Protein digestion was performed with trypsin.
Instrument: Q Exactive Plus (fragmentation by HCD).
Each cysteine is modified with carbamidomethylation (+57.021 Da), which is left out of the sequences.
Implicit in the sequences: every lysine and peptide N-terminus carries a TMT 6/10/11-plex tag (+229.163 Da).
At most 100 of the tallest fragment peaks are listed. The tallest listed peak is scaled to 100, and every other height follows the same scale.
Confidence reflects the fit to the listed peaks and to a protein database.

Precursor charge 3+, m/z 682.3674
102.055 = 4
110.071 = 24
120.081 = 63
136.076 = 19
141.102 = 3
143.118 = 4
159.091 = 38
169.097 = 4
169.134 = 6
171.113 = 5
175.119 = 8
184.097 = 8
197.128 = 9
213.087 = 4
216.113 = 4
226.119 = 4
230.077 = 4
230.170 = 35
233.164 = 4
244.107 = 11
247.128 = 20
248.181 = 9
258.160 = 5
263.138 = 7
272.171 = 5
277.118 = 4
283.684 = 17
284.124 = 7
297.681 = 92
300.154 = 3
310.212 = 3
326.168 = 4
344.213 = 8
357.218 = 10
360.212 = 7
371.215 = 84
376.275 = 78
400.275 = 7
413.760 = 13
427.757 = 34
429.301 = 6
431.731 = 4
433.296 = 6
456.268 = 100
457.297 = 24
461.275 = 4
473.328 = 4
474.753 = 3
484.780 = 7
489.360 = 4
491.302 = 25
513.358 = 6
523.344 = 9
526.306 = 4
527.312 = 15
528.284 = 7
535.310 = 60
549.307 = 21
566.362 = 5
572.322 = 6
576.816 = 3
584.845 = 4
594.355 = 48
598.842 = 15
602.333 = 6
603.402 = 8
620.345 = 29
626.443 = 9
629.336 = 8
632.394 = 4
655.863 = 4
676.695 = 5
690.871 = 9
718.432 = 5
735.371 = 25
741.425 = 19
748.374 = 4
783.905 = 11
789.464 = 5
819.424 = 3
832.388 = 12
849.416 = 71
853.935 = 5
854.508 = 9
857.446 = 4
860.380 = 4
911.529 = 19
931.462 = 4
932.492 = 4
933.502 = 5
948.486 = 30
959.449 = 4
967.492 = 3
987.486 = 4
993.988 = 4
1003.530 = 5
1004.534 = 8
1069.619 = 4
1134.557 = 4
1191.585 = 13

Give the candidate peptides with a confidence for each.
#1 NIHFLGWVNDEDK	very high, 99%

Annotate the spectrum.
102.06 imm E, 110.07 imm H, 120.08 imm F, 143.12 LG-CO internal, 159.09 imm W, 171.11 LG internal, 216.11 GW-CO internal, 230.08 ND internal, 230.17 cleaved tag, 244.11 GW internal, 297.68 b3(2+), 344.21 b1, 371.22 b4(2+), 376.28 y1, 427.76 b5(2+), 429.30 a2, 456.27 b6(2+), 457.30 b2, 491.30 y2, 549.31 b7(2+), 566.36 a3, 594.36 b3, 598.84 b8(2+), 602.33 y3-H2O, 620.35 y3, 655.86 b9(2+), 676.70 precursor-NH3(3+), 735.37 y4, 741.43 b4, 832.39 y5-NH3, 849.42 y5, 854.51 b5, 911.53 b6, 931.46 y6-NH3, 948.49 y6, 1134.56 y7, 1191.59 y8

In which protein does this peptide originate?
Glycosyl transferase family 1 (DQK91_05455, A0A6P1ZLA4), residues 244 to 256.

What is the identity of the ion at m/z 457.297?
What appears at m/z 457.297 is b2, namely the first 2 residues (NI), charge 1+.